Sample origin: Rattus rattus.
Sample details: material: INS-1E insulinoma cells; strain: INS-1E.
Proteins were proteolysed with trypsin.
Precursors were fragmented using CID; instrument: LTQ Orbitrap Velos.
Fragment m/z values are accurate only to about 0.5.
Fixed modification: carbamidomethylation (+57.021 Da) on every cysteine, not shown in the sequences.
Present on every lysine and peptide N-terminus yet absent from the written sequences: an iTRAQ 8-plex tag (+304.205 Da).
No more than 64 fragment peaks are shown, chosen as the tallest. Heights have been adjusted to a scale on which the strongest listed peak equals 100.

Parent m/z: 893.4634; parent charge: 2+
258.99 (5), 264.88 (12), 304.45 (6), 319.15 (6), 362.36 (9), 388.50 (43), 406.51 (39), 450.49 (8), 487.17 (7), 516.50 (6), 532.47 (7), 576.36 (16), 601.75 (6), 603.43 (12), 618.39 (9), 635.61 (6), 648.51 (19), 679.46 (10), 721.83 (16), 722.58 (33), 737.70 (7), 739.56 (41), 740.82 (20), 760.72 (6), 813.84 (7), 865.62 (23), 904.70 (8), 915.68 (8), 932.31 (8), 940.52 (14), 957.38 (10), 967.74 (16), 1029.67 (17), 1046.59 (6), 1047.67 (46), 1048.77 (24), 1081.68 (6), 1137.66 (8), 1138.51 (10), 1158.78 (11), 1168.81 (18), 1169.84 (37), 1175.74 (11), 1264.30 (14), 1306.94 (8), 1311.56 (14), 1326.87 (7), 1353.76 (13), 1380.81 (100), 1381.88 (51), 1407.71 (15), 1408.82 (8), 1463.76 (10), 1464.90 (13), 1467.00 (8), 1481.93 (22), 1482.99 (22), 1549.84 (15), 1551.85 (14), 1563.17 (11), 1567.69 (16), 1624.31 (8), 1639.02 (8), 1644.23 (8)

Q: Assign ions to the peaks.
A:
  406.51 b1
  532.47 y6-H2O^2
  618.39 b3
  722.58 y3-NH3
  739.56 y3
  904.70 a6
  915.68 b6-NH3
  967.74 y5
  1029.67 b7-H2O
  1047.67 b7
  1048.77 b7 13C
  1081.68 y6
  1158.78 b8-NH3
  1168.81 y7
  1175.74 b8
  1380.81 y9
  1381.88 y9 13C

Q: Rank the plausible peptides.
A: TPDSNLDQCK [very high]

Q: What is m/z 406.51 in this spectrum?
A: The signal at m/z 406.51 is annotated b1: the first residue (T), charge 1+.

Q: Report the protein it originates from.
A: High affinity cationic amino acid transporter 1 (Slc7a1, P30823, Rattus norvegicus), residues 615 to 624.